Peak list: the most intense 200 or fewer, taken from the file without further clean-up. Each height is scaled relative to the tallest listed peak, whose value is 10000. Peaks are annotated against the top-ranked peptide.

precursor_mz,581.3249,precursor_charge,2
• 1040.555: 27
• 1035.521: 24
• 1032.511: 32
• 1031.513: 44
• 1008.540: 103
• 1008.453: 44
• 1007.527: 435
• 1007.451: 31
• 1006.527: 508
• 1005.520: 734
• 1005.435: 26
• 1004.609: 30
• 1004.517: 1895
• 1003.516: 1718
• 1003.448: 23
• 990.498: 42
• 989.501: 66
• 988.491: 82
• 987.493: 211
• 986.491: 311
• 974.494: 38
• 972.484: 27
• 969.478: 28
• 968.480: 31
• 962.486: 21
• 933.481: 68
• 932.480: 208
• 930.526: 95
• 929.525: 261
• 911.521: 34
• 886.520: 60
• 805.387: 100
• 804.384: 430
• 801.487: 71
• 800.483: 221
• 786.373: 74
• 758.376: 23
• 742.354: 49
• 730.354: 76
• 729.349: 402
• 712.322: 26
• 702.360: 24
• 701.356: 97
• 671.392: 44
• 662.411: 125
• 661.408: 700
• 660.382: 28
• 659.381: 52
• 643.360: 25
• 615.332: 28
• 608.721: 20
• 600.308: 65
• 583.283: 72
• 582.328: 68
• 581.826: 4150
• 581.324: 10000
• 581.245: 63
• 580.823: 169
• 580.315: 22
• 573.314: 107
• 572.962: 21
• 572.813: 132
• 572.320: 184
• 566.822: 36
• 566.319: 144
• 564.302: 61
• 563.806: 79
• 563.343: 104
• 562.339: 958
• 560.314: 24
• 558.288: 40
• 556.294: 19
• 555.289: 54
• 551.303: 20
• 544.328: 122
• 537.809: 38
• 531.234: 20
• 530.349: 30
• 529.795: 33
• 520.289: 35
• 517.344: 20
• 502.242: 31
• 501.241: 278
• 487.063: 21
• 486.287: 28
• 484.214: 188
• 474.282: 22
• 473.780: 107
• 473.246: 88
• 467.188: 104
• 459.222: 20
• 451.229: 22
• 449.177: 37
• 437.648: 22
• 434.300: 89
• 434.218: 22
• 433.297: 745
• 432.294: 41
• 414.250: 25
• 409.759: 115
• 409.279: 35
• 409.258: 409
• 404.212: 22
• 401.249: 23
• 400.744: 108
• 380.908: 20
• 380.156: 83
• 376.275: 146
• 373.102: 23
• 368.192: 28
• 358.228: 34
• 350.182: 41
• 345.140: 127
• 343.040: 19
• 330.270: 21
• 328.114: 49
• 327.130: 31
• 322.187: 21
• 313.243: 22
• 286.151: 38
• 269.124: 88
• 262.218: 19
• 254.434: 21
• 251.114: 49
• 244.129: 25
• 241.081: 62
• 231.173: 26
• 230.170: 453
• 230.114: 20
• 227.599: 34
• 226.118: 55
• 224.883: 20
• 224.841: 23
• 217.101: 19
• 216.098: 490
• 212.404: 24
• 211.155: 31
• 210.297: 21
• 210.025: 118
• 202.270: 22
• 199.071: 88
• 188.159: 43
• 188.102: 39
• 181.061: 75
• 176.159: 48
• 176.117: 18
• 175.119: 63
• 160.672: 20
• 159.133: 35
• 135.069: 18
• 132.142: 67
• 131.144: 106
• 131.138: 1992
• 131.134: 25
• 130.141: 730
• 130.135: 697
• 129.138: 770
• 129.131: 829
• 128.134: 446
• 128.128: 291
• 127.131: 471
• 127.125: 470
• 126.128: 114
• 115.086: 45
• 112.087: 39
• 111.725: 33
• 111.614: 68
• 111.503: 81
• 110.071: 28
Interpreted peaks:
ion	m/z
y1 +K[+229.1629]	376.275
y2 +G	433.297
y3 +E	562.339
y4 +V	661.408
y5^2+ +R	409.258
y6^2+ +E	473.780
y7^2+ +Q	537.809
b2 +SQ	216.098
b3 +E	345.140
b4 +R	501.241
b5 +V	600.308
b6 +E	729.349
b7 +G	786.373
y3-18	544.328
y5-17	800.483
y5-17^2+	400.744
y6-17	929.525
b2-17	199.071
b3-18	327.130
b3-17	328.114
b4-17	484.214
b5-17	583.283
b6-17	712.322
a2	188.102
a4	473.246
a6	701.356
a7	758.376
p-18^2+	572.320
p-17^2+	572.813
p^2+	581.324
internal-ER	286.151
imm R-17	112.087
intact tag	230.170
reporter	126.128
reporter	127.125
reporter	127.131
reporter	128.128
reporter	128.134
reporter	129.131
reporter	129.138
reporter	130.135
reporter	130.141
reporter	131.134
reporter	131.138
reporter	131.144
reporter 13C	132.142
b2 13C	217.101
intact tag 13C	231.173
y5-17^2+ 13C	401.249
y5^2+ 13C	409.759
y2 13C	434.300
y6^2+ 13C	474.282
b4 13C	502.242
y3 13C	563.343
p-17^2+ 13C	573.314
p^2+ 13C	581.826
p^2+ 13C2	582.328
y4 13C	662.411
a6 13C	702.360
b6 13C	730.354
y5-17 13C	801.487
y6-17 13C	930.526
Best hit: SQERVEGK[+229.1629] (secure, 99%)
Molecular formula: C45[13C]4H85N14[15N]O17
Calculated monoisotopic mass: 1160.6352 Da
Mass error: +0.0 ppm
Cleavages seen: 7 of 7
From protein: Argininosuccinate synthase (Ass1, P16460)

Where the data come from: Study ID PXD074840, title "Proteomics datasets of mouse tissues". The sample analysed here came from Mus musculus. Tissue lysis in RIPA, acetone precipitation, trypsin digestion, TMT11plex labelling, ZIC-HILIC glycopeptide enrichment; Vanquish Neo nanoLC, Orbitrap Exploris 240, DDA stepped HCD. Conditions of this sample: strain: C57BL/6N; sex: male and female mixed in TMT set. The protein sample was treated with trypsin for digestion. The instrument was Orbitrap Exploris 240, and the fragmentation method was HCD.